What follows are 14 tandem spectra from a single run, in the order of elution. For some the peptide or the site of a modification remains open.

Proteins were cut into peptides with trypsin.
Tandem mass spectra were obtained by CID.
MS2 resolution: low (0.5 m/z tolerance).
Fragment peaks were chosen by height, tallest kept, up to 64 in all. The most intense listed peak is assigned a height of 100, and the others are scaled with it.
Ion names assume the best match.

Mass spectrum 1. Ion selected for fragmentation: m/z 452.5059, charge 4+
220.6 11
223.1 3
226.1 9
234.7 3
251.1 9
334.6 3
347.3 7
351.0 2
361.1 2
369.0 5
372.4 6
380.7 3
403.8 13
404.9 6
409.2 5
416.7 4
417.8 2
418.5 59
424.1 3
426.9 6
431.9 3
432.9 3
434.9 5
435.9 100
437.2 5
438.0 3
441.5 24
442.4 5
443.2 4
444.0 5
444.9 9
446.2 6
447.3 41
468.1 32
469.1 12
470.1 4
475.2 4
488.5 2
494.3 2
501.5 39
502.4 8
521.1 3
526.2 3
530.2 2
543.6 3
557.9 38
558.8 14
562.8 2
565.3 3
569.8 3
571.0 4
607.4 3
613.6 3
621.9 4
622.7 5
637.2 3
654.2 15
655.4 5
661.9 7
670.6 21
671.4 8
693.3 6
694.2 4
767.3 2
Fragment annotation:
ion	m/z
y4	475.2
y8^2	444.9
y9^2 +I	501.5
y10^2 +L	557.9
y12^2 +PQ	670.6
y12^3	447.3
b4	468.1
b5 +P	565.3
b6 +Q	693.3
b7^2 +L	403.8
y8-H2O^2	435.9
y12-H2O^3	441.5
b4 isotope	469.1
Likeliest peptide: HC[Carbamidomethyl]AVPQLIATLKN[Deamidated]GRK [more likely than not] or HC[Carbamidomethyl]AVPQLIATLKNGR[Deamidated]K [less likely]
Localization is not certain.

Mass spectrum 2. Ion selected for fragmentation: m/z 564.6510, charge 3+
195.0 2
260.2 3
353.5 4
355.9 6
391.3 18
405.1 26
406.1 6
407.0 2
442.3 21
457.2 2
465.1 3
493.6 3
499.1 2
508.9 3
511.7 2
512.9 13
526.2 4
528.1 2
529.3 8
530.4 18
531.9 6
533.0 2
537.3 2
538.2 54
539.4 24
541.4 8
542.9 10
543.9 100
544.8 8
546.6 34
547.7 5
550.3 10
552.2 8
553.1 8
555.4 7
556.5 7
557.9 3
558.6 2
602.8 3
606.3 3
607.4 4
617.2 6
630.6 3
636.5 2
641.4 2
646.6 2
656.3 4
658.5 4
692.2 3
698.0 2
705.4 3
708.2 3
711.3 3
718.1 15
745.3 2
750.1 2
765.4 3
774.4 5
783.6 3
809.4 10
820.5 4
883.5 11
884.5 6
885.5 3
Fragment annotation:
ion	m/z
y2 +LK	260.2
y6	658.5
y8 +PQ	883.5
y8^2	442.3
b7	809.4
b7^2	405.1
y8 isotope	884.5
Likeliest peptide: [Carbamidomethyl]-AGRHC[Carbamidomethyl]AVPQLIATLK [less likely] or AGRH[Carbamidomethyl]C[Carbamidomethyl]AVPQLIATLK [less likely]
Localization is not certain.

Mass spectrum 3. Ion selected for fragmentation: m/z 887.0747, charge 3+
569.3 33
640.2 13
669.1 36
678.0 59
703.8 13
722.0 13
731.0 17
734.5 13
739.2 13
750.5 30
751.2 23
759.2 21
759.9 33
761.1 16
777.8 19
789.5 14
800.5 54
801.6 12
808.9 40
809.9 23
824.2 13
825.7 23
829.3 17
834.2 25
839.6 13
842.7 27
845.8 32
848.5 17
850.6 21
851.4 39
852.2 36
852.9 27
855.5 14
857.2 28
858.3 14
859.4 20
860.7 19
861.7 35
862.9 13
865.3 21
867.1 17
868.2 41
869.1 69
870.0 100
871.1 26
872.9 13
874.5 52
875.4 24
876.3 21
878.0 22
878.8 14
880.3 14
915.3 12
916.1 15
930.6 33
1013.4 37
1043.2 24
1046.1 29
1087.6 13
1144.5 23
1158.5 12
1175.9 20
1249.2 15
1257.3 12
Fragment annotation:
ion	m/z
y6	640.2
y7 +C[Carbamidomethyl]	800.5
y8 +D	915.3
y9 +Q	1043.2
y12^2 +TYV	703.8
y15^2 +LTD	868.2
y19^2	1046.1
b5	569.3
b13^2	678.0
b15^2 +YV	808.9
b16^2 +Q	872.9
b17^2 +D	930.6
b23^2 or y23-H2O^2	1257.3
y7 isotope	801.6
Likeliest peptide: [Carbamidomethyl]-ARVANPSGNLTDTYVQDC[Carbamidomethyl]GDGTYK [about even]

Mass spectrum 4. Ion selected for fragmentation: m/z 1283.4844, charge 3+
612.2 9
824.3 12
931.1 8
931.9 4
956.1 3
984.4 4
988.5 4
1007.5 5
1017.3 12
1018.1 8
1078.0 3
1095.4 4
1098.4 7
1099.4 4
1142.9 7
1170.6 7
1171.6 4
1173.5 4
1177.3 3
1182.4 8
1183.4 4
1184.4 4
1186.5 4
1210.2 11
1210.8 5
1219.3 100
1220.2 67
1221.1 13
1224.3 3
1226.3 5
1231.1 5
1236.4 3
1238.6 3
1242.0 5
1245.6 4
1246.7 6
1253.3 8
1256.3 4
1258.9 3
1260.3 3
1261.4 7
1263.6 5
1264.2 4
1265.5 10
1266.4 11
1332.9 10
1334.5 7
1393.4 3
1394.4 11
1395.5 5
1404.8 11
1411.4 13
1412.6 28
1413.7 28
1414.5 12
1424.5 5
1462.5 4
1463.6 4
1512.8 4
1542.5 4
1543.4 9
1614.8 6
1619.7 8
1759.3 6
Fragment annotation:
ion	m/z
y5	612.2
y7 +PD	824.3
y8 +C[Carbamidomethyl]	984.4
y10 +PT	1182.4
y16^2	988.5
y17^2 +G	1017.3
y18^2 +Y	1098.4
y20^2 +GS	1170.6
y21^2 +P	1219.3
y23^2 +VQ	1332.9
y24^2 +C[Carbamidomethyl]	1412.6
b10	1184.4
b12 +VQ	1411.4
b22^2	1253.3
y21-H2O^2	1210.2
b11-H2O	1265.5
b11-NH3	1266.4
b12-H2O	1393.4
b12-NH3	1394.4
y10 isotope	1183.4
b12-NH3 isotope	1395.5
Likeliest peptide: GNC[Carbamidomethyl]EC[Carbamidomethyl]GSC[Carbamidomethyl]VC[Carbamidomethyl]VQPGSYGDTC[Carbamidomethyl]EKC[Carbamidomethyl]PTC[Carbamidomethyl]PDAC[Carbamidomethyl]SFK isolated at M+1 [almost certain]
Intensity explained: 47%
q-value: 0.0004
Stretches of unproven order: G1-V9, V11-Q12, G14-S15, D18-K22, P24-T25, P27-D28, A29-K33

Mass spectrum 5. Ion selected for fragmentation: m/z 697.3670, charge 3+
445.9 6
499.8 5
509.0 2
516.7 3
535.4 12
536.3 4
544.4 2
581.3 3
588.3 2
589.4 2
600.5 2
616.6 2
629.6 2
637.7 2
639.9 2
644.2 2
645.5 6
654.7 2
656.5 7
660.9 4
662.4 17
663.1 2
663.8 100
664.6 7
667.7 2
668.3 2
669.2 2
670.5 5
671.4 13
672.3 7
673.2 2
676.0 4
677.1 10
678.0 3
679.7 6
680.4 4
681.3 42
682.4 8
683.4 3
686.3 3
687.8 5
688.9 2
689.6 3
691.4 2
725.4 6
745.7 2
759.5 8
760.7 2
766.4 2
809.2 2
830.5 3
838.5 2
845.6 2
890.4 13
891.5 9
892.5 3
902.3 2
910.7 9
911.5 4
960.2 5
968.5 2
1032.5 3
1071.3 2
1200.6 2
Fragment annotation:
ion	m/z
y5	581.3
y8 +PVI	890.4
y17^2	910.7
b11	1200.6
b10-H2O^2	535.4
y8 isotope	891.5
Likeliest peptide: [Carbamidomethyl]-VNC[Carbamidomethyl]EGQGLTALPVIPAHTR [less likely]

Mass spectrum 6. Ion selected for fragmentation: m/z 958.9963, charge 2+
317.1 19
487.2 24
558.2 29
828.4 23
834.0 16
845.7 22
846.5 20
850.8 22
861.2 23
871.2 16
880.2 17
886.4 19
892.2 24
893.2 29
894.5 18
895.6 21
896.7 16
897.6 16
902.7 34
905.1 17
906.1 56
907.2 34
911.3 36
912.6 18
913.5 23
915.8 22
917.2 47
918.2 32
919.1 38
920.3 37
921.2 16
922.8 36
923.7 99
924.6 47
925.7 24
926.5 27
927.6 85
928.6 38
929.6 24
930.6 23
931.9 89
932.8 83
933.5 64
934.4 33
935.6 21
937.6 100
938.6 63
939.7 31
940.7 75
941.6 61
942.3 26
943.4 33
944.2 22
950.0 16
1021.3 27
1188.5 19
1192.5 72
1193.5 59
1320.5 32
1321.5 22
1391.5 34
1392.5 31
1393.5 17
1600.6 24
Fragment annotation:
ion	m/z
y3 +AAR	317.1
y5 +GI	487.2
y6 +A	558.2
y9 +E[Carbamidomethyl]NY	1021.3
y11 +GN	1192.5
y12 +Q	1320.5
y13 +A	1391.5
y16^2 +GEI	845.7
y17^2 +L	902.7
b15	1600.6
parent-H2O^2	950.0
y11 isotope	1193.5
y12 isotope	1321.5
y13 isotope	1392.5
Likeliest peptide: LLGEIAQGNE[Carbamidomethyl]NYAGIAAR [less likely]

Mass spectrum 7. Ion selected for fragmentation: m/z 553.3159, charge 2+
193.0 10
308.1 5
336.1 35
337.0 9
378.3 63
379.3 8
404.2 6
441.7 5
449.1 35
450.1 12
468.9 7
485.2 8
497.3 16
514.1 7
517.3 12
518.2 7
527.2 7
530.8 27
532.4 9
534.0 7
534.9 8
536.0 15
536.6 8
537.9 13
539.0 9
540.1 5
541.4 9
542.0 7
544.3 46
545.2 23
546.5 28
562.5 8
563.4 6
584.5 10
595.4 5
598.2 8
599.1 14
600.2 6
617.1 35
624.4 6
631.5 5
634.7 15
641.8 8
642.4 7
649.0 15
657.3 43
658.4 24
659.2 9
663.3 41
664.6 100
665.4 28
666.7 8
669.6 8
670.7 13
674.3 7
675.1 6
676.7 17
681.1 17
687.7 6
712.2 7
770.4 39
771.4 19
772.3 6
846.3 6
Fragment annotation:
ion	m/z
y6	657.3
y7 +I	770.4
b2 +[Carbamidomethyl]-YD	336.1
b3 +I	449.1
b7	846.3
y5-NH3	527.2
a1	193.0
a2	308.1
b3 isotope	450.1
y6 isotope	658.4
y7 isotope	771.4
Likeliest peptide: [Carbamidomethyl]-YDIIGNILK [about even]

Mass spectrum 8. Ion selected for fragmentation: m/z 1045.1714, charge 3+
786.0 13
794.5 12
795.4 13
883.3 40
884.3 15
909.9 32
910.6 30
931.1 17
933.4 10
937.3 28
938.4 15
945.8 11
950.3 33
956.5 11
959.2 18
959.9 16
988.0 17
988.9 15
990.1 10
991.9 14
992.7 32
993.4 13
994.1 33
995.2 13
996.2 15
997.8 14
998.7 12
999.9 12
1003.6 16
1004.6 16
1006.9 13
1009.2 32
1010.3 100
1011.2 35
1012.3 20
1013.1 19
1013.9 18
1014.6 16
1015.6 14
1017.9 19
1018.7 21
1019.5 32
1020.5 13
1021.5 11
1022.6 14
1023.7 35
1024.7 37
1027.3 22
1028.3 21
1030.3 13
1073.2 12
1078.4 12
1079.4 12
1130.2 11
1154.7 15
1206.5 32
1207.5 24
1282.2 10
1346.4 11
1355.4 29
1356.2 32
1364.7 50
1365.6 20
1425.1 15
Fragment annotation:
ion	m/z
y15^2	945.8
y16^2 +E	1010.3
y24^3	909.9
Likeliest peptide: GNSFPASLVVAAEEGDREQEDLDRWVSR isolated at M+1 [less likely]

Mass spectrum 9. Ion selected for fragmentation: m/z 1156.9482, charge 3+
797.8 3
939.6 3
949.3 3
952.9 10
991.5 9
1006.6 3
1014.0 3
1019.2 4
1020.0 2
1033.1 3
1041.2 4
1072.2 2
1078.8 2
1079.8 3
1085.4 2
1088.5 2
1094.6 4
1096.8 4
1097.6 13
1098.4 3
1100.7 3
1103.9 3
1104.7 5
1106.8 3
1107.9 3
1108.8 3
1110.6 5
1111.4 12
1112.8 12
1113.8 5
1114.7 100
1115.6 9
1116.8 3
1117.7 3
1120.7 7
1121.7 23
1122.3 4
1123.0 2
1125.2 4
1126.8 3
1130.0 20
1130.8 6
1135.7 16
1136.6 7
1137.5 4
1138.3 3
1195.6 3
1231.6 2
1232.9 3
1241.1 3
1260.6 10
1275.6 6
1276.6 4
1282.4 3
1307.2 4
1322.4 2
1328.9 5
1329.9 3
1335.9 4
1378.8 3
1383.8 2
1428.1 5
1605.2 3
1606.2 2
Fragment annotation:
ion	m/z
y11	1195.6
y18^2	1041.2
y19^2 +I	1097.6
y23^2	1260.6
y25^2 +VH	1378.8
y26^3 +V	952.9
b10	1006.6
b13 +PGD	1275.6
b13 isotope	1276.6
Likeliest peptide: GENLSLVVHGPGDIRLENYPIPELGPN[Deamidated]DVLLK [more likely than not]

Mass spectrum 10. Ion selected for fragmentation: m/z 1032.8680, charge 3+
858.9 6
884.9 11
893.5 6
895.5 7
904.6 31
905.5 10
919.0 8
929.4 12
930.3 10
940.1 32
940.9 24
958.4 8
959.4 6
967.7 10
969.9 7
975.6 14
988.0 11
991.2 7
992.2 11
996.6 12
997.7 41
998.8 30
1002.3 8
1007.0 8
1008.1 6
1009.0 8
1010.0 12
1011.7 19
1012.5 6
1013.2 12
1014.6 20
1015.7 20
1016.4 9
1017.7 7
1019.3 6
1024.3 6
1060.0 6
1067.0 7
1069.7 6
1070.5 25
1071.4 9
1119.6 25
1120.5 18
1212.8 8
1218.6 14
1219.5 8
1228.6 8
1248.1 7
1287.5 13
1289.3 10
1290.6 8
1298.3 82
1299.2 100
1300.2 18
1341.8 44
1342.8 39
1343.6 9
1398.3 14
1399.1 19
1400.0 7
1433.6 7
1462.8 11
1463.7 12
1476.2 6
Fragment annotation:
ion	m/z
y16^2	904.6
y17^2 +A	940.1
y18^2 +I	996.6
y19^2 +F	1070.5
y20^2 +V	1119.6
y23^2 +PFI	1298.3
y24^2 +S	1341.8
y25^2 +L	1398.3
y26^2 +E	1462.8
b9	958.4
b11 +FI	1218.6
b9 isotope	959.4
b11 isotope	1219.5
Likeliest peptide: TAELSPFIVFIAPTDQGTQTEALQQLQK, carrying a sodium ion in place of a proton (+21.982 Da) at an undetermined site [about even]

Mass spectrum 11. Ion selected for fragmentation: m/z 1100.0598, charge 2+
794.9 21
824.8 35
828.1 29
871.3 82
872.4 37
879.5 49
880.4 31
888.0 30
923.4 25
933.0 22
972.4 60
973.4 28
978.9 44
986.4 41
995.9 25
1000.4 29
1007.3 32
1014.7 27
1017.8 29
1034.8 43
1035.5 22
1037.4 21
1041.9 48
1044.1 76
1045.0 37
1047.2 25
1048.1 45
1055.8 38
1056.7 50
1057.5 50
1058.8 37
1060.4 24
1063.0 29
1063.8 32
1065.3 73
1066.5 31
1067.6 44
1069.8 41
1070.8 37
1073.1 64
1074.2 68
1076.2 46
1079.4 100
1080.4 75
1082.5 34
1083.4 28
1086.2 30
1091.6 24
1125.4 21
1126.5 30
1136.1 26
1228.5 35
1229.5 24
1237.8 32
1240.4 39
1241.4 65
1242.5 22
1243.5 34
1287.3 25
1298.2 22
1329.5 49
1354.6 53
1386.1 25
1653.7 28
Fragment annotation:
ion	m/z
y7	879.5
y9 +FV	1125.4
y10 +D	1240.4
y14	1653.7
y7 isotope	880.4
Likeliest peptide: TMTVINN[Deamidated]AIDFVQDNYVLK [less likely] or TMTVINNAIDFVQDNYVLK isolated at M+1 [less likely] or TMTVINNAIDFVQDN[Deamidated]YVLK [less likely] or TMTVIN[Deamidated]NAIDFVQDNYVLK [less likely]
The extra dalton could be deamidation or an isotope peak.

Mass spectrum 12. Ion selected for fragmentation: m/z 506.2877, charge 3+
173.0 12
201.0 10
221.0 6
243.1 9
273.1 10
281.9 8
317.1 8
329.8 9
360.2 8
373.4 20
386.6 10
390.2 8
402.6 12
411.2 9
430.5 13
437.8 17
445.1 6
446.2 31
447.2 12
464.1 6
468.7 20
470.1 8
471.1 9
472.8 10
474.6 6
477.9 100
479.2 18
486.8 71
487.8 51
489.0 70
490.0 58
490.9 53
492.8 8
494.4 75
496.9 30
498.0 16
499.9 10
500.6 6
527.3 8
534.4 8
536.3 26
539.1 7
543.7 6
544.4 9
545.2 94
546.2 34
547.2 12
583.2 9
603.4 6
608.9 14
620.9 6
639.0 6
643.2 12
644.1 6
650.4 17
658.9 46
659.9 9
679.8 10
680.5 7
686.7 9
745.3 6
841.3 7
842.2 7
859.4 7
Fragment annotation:
ion	m/z
y3 +E[Carbamidomethyl]IK	446.2
y4 +V	545.2
y5^2 +I	329.8
y6 +S	745.3
y6^2	373.4
y7^2 +E	437.8
y9^2 +LV	543.7
y11^2 +TE	658.9
b2 +SL	201.0
b6	643.2
b7^2 +E	386.6
b8 +S	859.4
b8^2	430.5
b9^2 +I	486.8
b10^2 +V	536.3
y2-NH3	243.1
b8-H2O	841.3
b9-H2O^2	477.9
a2	173.0
b10-H2O^2 or y4-H2O	527.3
y3 isotope	447.2
y4 isotope	546.2
b6 isotope	644.1
Likeliest peptide: SLTELVESIVE[Carbamidomethyl]IK [about even] or SLTELVESIVEIK[Carbamidomethyl] [less likely]
Localization is not certain.

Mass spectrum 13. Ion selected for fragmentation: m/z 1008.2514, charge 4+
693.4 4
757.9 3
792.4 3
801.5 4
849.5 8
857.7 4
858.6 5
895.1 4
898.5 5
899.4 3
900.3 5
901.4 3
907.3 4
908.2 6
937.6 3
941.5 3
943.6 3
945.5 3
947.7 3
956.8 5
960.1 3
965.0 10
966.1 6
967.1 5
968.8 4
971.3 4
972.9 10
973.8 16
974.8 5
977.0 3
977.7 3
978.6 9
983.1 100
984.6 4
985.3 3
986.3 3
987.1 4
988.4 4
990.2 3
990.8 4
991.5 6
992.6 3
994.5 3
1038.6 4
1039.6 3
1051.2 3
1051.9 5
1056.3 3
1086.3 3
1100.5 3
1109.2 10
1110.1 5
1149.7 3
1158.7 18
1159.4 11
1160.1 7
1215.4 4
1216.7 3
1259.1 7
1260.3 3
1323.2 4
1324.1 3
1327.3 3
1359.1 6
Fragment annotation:
ion	m/z
y7	792.4
y20^2	1109.2
y21^2 +V	1158.7
b20^2	965.0
Likeliest peptide: RTGPAATTLSDTAAAESLVDSSEVTVIGFFKDVE[Carbamidomethyl]SDSAK [less likely] or RTGPAATTLSDTAAAESLVDSSEVTVIGFFKDVESD[Carbamidomethyl]SAK [less likely]
Localization is not certain.

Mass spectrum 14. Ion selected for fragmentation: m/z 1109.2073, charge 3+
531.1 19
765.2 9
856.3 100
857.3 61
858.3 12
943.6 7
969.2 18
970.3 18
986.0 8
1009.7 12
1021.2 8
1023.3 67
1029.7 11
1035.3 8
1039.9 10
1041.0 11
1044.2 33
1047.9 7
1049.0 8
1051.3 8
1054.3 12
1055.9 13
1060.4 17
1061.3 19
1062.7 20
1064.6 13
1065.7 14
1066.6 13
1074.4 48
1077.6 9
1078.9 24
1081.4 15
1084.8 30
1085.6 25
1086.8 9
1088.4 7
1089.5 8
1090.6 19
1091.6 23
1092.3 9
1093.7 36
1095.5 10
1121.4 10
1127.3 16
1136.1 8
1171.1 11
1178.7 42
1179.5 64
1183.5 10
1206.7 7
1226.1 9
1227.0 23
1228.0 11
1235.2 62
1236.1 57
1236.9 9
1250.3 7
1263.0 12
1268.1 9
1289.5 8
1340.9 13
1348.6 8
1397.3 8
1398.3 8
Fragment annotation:
ion	m/z
y4	531.1
y7 +PLD	856.3
b10	1121.4
b21^2	1178.7
b22^2 +L	1235.2
y10-NH3	1179.5
b19-H2O^2	1055.9
b22-H2O^2	1226.1
y7 isotope	857.3
Likeliest peptide: ELGFSSNLLC[Carbamidomethyl]SSC[Carbamidomethyl]DLLGQFNLLPLDPVC[Carbamidomethyl]R isolated at M+1 [about even]